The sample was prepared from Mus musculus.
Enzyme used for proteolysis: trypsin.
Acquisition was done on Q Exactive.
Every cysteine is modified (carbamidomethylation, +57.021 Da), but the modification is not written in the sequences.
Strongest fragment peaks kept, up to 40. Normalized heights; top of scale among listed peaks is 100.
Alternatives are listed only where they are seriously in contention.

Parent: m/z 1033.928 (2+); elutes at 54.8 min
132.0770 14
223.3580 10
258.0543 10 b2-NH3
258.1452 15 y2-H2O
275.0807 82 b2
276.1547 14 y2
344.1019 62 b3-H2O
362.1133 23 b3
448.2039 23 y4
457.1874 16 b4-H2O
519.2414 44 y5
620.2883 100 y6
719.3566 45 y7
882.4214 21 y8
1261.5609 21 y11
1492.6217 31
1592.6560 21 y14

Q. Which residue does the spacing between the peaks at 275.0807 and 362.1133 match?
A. Delta = 87.0326; match: serine (S) (residue mass 87.0320).

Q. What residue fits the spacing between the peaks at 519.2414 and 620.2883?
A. The peaks are 101.0469 apart, matching threonine (T) with residue mass 101.0477.

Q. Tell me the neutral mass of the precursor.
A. 2065.841 Da, calculated as (m/z − 1.00728) × 2.

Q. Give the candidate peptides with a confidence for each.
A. NCSLTDDSEYYVTAGDEK - near certain, 99%